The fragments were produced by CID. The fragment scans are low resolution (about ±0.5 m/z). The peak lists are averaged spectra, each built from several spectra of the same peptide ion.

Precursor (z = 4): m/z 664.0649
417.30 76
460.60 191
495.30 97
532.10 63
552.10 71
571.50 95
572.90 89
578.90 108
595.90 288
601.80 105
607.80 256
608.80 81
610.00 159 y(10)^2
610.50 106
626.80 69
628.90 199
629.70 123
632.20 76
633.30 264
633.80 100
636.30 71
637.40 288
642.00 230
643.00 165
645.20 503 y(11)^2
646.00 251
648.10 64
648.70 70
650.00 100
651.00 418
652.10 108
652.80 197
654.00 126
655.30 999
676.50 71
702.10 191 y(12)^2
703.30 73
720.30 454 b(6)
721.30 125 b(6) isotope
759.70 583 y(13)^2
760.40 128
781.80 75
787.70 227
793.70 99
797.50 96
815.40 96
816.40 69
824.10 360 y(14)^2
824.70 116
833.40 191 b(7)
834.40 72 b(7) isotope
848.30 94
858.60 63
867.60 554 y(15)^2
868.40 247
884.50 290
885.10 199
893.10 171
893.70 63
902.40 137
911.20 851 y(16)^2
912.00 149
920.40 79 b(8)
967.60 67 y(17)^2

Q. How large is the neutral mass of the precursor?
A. 2652.230 Da, obtained as 4 × (m/z − 1.00728).

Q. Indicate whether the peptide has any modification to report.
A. No.

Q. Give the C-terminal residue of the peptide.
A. That is lysine (K).

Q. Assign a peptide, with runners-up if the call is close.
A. FQDAEELSSEDLADAIEQIHQHK
Conf.: very strong, 99%

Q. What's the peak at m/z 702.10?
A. The peak at m/z 702.10 is y(12)^2: the last 12 residues (LADAIEQIHQHK), charge 2+.

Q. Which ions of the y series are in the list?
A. y10, y11, y12, y13, y14, y15, y16 and y17.

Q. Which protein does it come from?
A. GPI-anchor transamidase (gpi8, Q9USP5), residues 153 to 175.

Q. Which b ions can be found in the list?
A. b6, b7 and b8.